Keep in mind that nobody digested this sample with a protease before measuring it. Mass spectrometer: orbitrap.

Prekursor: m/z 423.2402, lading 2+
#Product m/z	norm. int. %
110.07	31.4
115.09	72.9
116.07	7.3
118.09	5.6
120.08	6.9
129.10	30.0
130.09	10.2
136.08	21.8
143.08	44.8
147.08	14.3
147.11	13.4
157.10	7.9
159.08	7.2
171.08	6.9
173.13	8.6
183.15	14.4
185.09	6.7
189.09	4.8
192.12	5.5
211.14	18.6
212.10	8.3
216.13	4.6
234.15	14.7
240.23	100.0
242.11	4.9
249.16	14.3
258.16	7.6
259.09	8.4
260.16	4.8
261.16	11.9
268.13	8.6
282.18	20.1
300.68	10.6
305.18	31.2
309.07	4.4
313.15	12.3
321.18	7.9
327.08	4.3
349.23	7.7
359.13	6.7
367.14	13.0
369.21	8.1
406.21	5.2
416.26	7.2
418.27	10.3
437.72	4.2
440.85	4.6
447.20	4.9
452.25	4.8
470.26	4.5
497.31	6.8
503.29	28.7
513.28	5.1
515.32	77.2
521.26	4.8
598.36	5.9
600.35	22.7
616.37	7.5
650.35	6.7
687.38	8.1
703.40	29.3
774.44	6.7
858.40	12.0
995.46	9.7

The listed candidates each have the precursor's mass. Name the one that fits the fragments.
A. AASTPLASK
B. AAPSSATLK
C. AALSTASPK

Answer: A (AASTPLASK).

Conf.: confident
Assignments:
147.11	y1+
234.15	y2+
305.18	y3+
418.27	y4+
515.32	y5+
258.16	y5++
616.37	y6+
703.40	y7+
774.44	y8+
143.08	b2+
129.10	y1-H2O+
130.09	y1-NH3+
216.13	y2-H2O+
497.31	y5-H2O+
249.16	y5-H2O++
598.36	y6-H2O+
212.10	b3-H2O+
313.15	b4-H2O+
115.09	a2+
159.08	int(AS)
171.08	int(ST-H2O)
183.15	int(PL-CO)
189.09	int(ST)
211.14	int(PL)
282.18	int(PLA)
369.21	int(PLAS)